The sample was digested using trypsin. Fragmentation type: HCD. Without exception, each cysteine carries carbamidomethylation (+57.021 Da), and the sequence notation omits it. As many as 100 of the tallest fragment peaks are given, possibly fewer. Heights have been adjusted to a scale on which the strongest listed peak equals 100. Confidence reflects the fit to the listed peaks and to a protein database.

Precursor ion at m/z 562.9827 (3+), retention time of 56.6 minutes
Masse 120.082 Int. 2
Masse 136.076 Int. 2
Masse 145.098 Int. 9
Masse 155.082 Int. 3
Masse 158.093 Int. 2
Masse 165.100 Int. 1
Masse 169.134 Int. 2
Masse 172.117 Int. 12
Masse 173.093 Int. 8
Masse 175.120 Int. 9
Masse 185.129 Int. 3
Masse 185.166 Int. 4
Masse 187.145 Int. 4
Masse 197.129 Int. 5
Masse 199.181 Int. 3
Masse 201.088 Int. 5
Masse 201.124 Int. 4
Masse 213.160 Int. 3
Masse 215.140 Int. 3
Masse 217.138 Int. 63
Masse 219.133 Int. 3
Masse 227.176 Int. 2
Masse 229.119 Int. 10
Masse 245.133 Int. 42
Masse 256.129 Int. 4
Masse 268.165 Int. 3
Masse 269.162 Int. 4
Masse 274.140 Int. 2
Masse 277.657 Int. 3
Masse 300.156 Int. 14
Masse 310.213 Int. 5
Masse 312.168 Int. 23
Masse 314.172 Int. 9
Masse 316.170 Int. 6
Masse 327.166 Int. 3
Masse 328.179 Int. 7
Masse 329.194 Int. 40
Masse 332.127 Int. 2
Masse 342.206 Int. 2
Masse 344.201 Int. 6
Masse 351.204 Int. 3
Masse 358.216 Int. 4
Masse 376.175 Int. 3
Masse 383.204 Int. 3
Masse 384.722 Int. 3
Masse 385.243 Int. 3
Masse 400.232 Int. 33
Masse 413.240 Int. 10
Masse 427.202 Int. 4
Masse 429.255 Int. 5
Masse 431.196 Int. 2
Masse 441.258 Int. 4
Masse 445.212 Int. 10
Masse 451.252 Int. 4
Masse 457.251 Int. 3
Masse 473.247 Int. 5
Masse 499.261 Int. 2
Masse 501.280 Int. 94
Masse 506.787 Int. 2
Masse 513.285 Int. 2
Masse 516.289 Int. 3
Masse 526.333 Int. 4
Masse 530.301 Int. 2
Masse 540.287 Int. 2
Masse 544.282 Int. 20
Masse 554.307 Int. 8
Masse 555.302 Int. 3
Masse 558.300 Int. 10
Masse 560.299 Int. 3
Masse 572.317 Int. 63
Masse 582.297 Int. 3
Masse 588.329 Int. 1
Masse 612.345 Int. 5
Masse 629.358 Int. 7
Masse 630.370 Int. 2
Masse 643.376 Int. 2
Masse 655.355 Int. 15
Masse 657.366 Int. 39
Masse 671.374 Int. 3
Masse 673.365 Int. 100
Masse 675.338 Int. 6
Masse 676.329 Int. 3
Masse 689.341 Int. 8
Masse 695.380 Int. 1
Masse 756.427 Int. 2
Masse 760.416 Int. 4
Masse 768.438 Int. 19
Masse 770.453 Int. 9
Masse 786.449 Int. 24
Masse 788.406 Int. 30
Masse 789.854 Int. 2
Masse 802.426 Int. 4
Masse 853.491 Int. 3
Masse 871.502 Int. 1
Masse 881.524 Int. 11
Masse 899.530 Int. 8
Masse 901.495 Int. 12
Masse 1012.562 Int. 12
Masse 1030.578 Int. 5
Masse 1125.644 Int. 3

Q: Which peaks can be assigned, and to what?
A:
mz,ion
175.120,y1
329.194,y3
165.100,y3++
400.232,y4
501.280,y5
572.317,y6
673.365,y7
786.449,y8
899.530,y9
1030.578,y10
245.133,b2
344.201,b3
473.247,b4
544.282,b5
657.366,b6
788.406,b7
901.495,b8
158.093,y1-NH3
312.168,y3-NH3
383.204,y4-NH3
554.307,y6-H2O
277.657,y6-H2O++
655.355,y7-H2O
328.179,y7-H2O++
768.438,y8-H2O
384.722,y8-H2O++
881.524,y9-H2O
1012.562,y10-H2O
506.787,y10-H2O++
1125.644,y11-H2O
217.138,a2
516.289,a5
760.416,a7
145.098,int TA-CO
155.082,int PG
173.093,int TA
185.129,int AI
185.166,int LV-CO
187.145,int LT-CO
197.129,int LT-H2O
199.181,int LL-CO
201.088,int EA
201.124,int VE-CO
213.160,int LV
215.140,int LT
227.176,int LL
229.119,int VE
256.129,int TAT-H2O
274.140,int TAT
300.156,int VEA
314.172,int EAI
316.170,int AIM
327.166,int TAPG
342.206,int LVE
358.216,int IML
413.240,int LVEA
429.255,int AIML
445.212,int EAIM

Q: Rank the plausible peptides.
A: MLVEAIMLLTATAPGR, 99%

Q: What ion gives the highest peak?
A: The peak at m/z 673.365 is y7: the last 7 residues (TATAPGR), charge 1+.

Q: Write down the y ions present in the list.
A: y1, y3, y4, y5, y6, y7, y8, y9 and y10.

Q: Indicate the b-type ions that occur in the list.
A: b2, b3, b4, b5, b6, b7 and b8.

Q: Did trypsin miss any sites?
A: Zero.